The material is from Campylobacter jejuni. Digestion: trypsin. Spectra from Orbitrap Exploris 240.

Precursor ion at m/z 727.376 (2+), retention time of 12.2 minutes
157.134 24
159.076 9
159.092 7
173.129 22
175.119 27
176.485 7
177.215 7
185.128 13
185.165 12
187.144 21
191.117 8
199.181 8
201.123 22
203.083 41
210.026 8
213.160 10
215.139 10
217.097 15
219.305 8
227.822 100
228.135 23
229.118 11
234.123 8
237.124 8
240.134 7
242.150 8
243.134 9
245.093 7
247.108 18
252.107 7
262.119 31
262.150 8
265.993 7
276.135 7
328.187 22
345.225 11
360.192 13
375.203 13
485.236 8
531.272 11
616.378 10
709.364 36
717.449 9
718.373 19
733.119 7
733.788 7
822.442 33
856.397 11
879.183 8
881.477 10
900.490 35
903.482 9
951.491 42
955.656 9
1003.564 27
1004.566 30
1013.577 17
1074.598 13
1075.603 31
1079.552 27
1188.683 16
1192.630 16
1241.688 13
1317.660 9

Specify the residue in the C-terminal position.
Arginine [R].

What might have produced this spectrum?
FNLQELGNIYSR
Assignment confidence: 0.99

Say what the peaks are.
951.49 (y8), 709.36 (y6), 822.44 (y7), 262.12 (b2), 1079.55 (y9), 175.12 (y1), 718.37 (precursor-H2O^2+), 1192.63 (y10), 375.20 (b3), 531.27 (y9-H2O^2+), 485.24 (internal-NLQE), 234.12 (a2), 262.15 (y2), 245.09 (b2-NH3)

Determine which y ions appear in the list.
y1, y2, y6, y7, y8, y9 and y10.

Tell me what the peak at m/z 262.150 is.
What appears at m/z 262.150 is y2, namely the last 2 residues (SR), charge 1+.

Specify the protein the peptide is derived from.
O-acetylhomoserine aminocarboxypropyltransferase/cysteine synthase (YO79_08040, A0A5T0CFV2), residues 44 to 55; number of other genes with the same peptide: 23.